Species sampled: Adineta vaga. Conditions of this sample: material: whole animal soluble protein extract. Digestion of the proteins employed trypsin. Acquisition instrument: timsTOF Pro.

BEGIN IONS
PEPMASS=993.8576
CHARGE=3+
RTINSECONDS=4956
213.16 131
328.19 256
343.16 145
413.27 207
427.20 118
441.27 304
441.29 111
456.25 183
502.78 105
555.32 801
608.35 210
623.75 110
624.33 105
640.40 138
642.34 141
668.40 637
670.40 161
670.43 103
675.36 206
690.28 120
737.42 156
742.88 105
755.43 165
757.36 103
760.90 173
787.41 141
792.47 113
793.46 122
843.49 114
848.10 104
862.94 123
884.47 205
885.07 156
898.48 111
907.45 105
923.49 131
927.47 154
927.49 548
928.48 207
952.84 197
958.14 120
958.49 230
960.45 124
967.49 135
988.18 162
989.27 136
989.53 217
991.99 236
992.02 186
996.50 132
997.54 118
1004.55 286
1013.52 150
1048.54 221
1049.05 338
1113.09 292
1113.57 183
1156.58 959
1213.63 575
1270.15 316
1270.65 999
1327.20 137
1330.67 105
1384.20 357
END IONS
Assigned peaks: y(5) = 608.35 | y(7) = 792.47 | y(9) = 1004.55 | y(9)++ = 502.78 | y(12)++ = 675.36 | y(14)++ = 760.90 | y(17)++ = 927.49 | y(18)++ = 991.99 | y(19)++ = 1048.54 | y(20)++ = 1113.09 | y(21)++ = 1156.58 | y(23)++ = 1270.15 | y(25)++ = 1384.20 | b(2) = 213.16 | b(3) = 328.19 | b(4) = 441.27 | b(5) = 555.32 | b(6) = 668.40 | b(7) = 755.43 | b(8) = 884.47 | b(9) = 997.54 | b(14)++ = 787.41 | b(7)-H2O = 737.42 | a(4) = 413.27 | a(6) = 640.40 | precursor-NH3+++ = 988.18 | int. DIN = 343.16 | y(19)++ isotope = 1049.05
Best hit: VIDINLSELEPHVNGPFTPDLAH(+57.02)PIGK
Confidence: uncertain
Lower-ranked matches: VIDINLSELEPHVNGPFTPDLAHPIGK(+57.02) (outside chance)